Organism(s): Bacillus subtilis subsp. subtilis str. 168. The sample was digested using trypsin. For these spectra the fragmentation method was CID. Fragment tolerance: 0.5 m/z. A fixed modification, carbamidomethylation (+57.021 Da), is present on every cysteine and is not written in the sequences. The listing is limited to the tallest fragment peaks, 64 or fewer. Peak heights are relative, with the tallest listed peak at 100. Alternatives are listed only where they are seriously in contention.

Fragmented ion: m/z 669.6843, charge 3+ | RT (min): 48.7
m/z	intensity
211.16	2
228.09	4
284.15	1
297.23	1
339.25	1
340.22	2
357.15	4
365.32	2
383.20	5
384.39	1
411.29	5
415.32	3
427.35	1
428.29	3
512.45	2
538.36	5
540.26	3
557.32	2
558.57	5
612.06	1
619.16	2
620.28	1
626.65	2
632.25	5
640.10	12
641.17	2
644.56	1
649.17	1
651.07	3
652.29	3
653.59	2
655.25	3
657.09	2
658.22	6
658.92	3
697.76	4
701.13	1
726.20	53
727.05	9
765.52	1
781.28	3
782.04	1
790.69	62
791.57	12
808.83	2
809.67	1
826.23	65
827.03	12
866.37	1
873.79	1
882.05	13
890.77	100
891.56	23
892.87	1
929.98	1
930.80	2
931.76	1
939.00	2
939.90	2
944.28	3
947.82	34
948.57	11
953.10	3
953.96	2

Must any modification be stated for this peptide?
None.

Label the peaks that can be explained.
558.57 y10(2+), 640.10 y11(2+), 726.20 y13(2+), 790.69 y14(2+), 826.23 y15(2+), 890.77 y16(2+), 947.82 y17(2+), 228.09 b2, 357.15 b3, 428.29 b4, 557.32 b5, 340.22 b3-NH3, 540.26 b5-NH3

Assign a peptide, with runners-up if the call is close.
INEAEGDYGLSRLSELIK
Reliability: very strong

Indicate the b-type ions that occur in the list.
b2, b3, b4 and b5.

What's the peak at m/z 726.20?
The signal at m/z 726.20 is annotated y13(2+): the last 13 residues (GDYGLSRLSELIK), charge 2+.